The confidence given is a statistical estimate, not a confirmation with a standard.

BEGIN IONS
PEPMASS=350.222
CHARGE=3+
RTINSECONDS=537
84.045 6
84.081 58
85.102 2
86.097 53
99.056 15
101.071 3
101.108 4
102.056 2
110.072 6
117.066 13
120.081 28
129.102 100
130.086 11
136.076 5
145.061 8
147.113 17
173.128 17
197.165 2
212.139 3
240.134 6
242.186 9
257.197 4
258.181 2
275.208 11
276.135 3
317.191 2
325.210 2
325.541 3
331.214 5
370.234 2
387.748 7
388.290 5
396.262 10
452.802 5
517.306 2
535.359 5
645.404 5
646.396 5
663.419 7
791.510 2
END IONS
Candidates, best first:
1. GSLKQFLKK | confident
Formula: C49H85N13O12; Calculated monoisotopic mass: 1047.6441 Da; Cleavages seen: 8 of 8; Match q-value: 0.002; Precursor neutral mass: 1047.644 Da; Order not fixed by the main ion series: none
Peaks accounted for: 129.10 = y1-H2O, 84.08 = imm(K-NH3), 86.10 = imm(L/I), 120.08 = imm(F), 147.11 = y1, 117.07 = a2, 130.09 = y1-NH3, 275.21 = y2, 396.26 = y6++, 242.19 = internal-LK, 145.06 = b2, 663.42 = y5, 387.75 = y6-NH3++, 84.05 = imm(Q-NH3), 240.13 = b3-H2O, 646.40 = y5-NH3, 388.29 = y3, 331.21 = y8+++, 535.36 = y4, 452.80 = y7++, 257.20 = y2-H2O, 101.11 = imm(K), 101.07 = imm(Q), 276.14 = internal-QF, 791.51 = y6, 258.18 = y2-NH3

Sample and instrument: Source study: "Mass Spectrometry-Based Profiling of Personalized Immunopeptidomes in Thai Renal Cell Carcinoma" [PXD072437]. Sample organism: Homo sapiens. Sample conditions: material: kidney tumour tissue; clinical group: renal cell carcinoma; extract: HLA class I immunopeptides (W6/32 immunoprecipitation); fraction: 1. The peptides went into the measurement without being digested by a protease. Spectra from Q Exactive HF.